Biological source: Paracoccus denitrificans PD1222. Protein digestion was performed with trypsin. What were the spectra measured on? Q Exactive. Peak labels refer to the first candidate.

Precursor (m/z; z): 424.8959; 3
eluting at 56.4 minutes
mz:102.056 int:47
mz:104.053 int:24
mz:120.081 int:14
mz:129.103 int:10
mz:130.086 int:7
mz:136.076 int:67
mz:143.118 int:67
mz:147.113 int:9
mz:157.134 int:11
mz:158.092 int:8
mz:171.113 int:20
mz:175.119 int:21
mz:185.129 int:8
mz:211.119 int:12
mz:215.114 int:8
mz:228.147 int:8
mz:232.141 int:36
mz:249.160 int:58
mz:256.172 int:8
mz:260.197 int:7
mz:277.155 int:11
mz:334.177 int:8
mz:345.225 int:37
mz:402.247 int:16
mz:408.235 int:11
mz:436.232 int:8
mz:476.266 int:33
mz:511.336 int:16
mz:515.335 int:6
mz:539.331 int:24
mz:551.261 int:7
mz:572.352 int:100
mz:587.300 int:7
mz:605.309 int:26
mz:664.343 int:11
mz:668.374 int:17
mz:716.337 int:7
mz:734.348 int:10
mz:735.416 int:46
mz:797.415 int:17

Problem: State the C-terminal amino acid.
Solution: Arginine, i.e. R.

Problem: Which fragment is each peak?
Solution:
175.119	y1 +R
232.141	y2 +G
345.225	y3 +L
476.266	y4 +M
605.309	y5 +E
734.348	y6 +E
228.147	b2 +AR
539.331	b5 +PTL
668.374	b6 +E
797.415	b7 +E
158.092	y1-NH3
215.114	y2-NH3
587.300	y5-H2O
716.337	y6-H2O
211.119	b2-NH3
408.235	b4-H2O
511.336	a5
102.056	immonium E
104.053	immonium M

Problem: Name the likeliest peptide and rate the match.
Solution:
1. ARPTLEEMLGR (confident)
Likely co-fragmented peptide: IYGLGGLR [z=2] - b2 277.155, b3 334.177, y4 402.247, y6 572.352, y7 735.416